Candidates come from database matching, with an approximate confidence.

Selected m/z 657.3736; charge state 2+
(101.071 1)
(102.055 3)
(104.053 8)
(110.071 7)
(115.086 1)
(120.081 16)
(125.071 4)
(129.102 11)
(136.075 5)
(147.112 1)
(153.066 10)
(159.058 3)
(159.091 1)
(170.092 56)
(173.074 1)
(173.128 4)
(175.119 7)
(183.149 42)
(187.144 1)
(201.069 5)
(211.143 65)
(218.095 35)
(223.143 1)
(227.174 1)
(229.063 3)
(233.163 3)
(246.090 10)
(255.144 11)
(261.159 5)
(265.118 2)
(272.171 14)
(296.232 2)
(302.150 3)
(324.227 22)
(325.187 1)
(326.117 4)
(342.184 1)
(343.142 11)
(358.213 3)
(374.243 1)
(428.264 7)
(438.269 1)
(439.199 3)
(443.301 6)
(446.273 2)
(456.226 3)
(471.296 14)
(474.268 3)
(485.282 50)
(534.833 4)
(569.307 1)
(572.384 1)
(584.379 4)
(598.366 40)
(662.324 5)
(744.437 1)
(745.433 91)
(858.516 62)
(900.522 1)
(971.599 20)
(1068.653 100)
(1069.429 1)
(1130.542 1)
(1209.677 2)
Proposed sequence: NMPLIFIGGVPR
Confidence: 0.99
Close rivals: none in contention
PTMs: none
Molecular formula: C61H100N16O14S
Calculated mass: 1312.7326 Da
Cleavages seen: 9 of 11
Observed mass: 1312.733 Da
Order taken from the database: N1-M2, G9-V10
Fragment ions:
(101.071 1) <unassigned>
(102.055 3) <unassigned>
(104.053 8) <imm(M)>
(110.071 7) <unassigned>
(115.086 1) <unassigned>
(120.081 16) <imm(F)>
(125.071 4) <unassigned>
(129.102 11) <unassigned>
(136.075 5) <unassigned>
(147.112 1) <unassigned>
(153.066 10) <unassigned>
(159.058 3) <unassigned>
(159.091 1) <unassigned>
(170.092 56) <unassigned>
(173.074 1) <unassigned>
(173.128 4) <unassigned>
(175.119 7) <y1>
(183.149 42) <internal PL-CO>
(187.144 1) <unassigned>
(201.069 5) <unassigned>
(211.143 65) <internal PL>
(218.095 35) <a2>
(223.143 1) <unassigned>
(227.174 1) <internal LI>
(229.063 3) <b2-NH3>
(233.163 3) <internal IF-CO>
(246.090 10) <b2>
(255.144 11) <y2-NH3>
(261.159 5) <internal IF>
(265.118 2) <unassigned>
(272.171 14) <y2>
(296.232 2) <unassigned>
(302.150 3) <unassigned>
(324.227 22) <internal PLI>
(325.187 1) <unassigned>
(326.117 4) <b3-NH3>
(342.184 1) <internal MPL>
(343.142 11) <b3>
(358.213 3) <unassigned>
(374.243 1) <internal LIF>
(428.264 7) <y4>
(438.269 1) <unassigned>
(439.199 3) <b4-NH3>
(443.301 6) <unassigned>
(446.273 2) <unassigned>
(456.226 3) <b4>
(471.296 14) <internal PLIF>
(474.268 3) <unassigned>
(485.282 50) <y5>
(534.833 4) <y10++>
(569.307 1) <b5>
(572.384 1) <unassigned>
(584.379 4) <internal PLIFI>
(598.366 40) <y6>
(662.324 5) <unassigned>
(744.437 1) <unassigned>
(745.433 91) <y7>
(858.516 62) <y8>
(900.522 1) <unassigned>
(971.599 20) <y9>
(1068.653 100) <y10>
(1069.429 1) <unassigned>
(1130.542 1) <unassigned>
(1209.677 2) <unassigned>

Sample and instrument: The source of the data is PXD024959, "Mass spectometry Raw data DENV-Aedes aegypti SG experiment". The study's record names Aedes aegypti and Dengue virus. The study looks for Aedes aegypti salivary gland proteins that bind dengue virus particles. Sucrose-purified DENV2 virions were incubated with or without salivary gland extract, re-purified on a sucrose gradient and analysed by LC-MS/MS in three biological replicates. Candidate binders were then tested by RNAi in cells and mosquitoes. Proteins were cut into peptides with trypsin.